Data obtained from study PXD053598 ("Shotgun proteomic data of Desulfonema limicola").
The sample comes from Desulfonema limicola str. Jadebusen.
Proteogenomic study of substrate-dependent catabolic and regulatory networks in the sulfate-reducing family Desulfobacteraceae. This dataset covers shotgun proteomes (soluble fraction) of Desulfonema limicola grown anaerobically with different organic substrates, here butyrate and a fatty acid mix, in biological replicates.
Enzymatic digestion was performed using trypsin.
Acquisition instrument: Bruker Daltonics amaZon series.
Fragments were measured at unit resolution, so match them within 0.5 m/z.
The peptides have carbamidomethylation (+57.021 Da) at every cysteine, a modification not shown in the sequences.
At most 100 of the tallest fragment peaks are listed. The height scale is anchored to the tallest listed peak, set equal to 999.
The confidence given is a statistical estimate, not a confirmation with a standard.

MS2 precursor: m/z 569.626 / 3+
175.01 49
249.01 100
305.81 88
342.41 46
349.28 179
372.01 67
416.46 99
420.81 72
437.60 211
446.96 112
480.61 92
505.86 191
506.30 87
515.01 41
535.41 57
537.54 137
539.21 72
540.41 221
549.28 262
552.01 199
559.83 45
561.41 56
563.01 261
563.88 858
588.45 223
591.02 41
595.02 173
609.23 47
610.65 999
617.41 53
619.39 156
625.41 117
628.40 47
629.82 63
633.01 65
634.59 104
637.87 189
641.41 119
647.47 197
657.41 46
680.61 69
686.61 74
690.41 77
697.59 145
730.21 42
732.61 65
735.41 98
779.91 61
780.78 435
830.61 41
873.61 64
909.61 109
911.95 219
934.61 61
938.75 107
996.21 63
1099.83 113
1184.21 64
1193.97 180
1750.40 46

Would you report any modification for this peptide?
No modification to report.

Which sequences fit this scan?
1. GACHPSVMGLSPVPAVK	very high

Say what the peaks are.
[(305.81, "b_6²⁺ or y_6²⁺"), (349.28, "y_7²⁺"), (420.81, "b_8²⁺"), (505.86, "b_10²⁺"), (540.41, "b_11-H2O²⁺ or y_11-H2O²⁺"), (549.28, "b_11²⁺ or y_11²⁺"), (563.88, "p-H2O³⁺"), (610.65, "y_6"), (641.41, "y_13²⁺"), (647.47, "b_13²⁺"), (680.61, "y_7-NH3"), (697.59, "y_7"), (780.78, "b_16²⁺")]

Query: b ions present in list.
b8, b10, b13 and b16.

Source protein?
Acetyl-CoA acetyltransferase (thlA, A0A975BBB3), residues 305 to 321.

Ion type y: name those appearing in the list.
y6, y7 and y13.